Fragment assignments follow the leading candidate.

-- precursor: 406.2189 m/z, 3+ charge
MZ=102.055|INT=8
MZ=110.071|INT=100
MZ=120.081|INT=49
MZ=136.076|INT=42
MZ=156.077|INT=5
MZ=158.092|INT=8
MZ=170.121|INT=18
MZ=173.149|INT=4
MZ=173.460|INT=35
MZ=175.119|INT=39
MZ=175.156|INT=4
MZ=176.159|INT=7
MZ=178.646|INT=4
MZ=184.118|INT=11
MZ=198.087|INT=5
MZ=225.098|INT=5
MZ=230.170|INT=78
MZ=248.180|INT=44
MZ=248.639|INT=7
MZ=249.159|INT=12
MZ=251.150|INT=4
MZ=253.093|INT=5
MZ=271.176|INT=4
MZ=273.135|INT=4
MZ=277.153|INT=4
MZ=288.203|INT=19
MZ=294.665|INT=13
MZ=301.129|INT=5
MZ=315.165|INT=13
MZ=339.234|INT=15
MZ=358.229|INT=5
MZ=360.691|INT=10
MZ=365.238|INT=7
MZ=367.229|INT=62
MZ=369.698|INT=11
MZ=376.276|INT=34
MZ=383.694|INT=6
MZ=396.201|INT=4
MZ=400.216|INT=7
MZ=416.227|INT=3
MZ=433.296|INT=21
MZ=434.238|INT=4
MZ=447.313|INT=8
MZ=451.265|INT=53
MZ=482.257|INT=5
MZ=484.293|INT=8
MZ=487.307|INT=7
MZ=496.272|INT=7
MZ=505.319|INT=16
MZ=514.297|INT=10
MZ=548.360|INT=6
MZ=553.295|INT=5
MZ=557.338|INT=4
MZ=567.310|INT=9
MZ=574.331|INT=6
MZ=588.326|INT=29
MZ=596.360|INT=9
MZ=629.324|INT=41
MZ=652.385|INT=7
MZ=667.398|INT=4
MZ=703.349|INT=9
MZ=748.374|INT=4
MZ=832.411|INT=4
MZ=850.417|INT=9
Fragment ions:
- y1, 175.12
- y2, 288.20
- y3, 451.27
- y4, 588.33
- y4^2+, 294.67
- y5, 703.35
- y6, 850.42
- b1, 367.23
- b1^2+, 184.12
- b2, 514.30
- b3, 629.32
- b3^2+, 315.17
- b4^2+, 383.69
- y1-17, 158.09
- y2-17, 271.18
- y3-17, 434.24
- y6-18, 832.41
- b4-18, 748.37
- a1, 339.23
- precursor-18^3+, 400.22
- int. DH-28, 225.10
- int. YI-28, 249.16
- int. DH, 253.09
- int. HY-28, 273.14
- int. YI, 277.15
- int. HY, 301.13
- Imm-H, 110.07
- Imm-F, 120.08
- Imm-Y, 136.08
- cleaved tag, 230.17
Putative peptide: [TMT6plex]-HFDHYIR (confidence 0.99)
Mods: a TMT 6/10/11-plex tag on the N-terminus; Intensity explained: 66%; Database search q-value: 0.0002; Organism: Homo sapiens; Measured neutral mass: 1215.635 Da; Residues whose order the peaks leave open: none

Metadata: Taxonomy: Homo sapiens. Experimental condition: material: sperm from semen; clinical group: normal. Cleaved with trypsin. Spectra from Orbitrap Fusion, fragmentation method HCD.